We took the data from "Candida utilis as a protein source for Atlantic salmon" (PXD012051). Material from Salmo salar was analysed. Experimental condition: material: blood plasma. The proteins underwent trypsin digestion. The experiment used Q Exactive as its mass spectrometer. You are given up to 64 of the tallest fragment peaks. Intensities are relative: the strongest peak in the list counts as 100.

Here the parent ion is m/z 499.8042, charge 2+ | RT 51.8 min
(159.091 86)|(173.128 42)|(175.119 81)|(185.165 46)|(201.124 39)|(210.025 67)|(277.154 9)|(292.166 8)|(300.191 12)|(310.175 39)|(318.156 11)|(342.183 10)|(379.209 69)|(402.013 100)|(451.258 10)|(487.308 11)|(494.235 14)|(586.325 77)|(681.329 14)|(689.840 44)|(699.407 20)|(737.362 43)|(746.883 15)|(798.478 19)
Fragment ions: 175.119 = y1; 586.325 = y5; 699.407 = y6; 798.478 = y7; 201.124 = b2; 300.191 = b3; 173.128 = a2
Best match: TVVLPGEKR, 0.98
Protein: Uncharacterized protein isoform X1 (LOC106581121, A0A1S3NSH8)
Peptide ends: one end was not made by the enzyme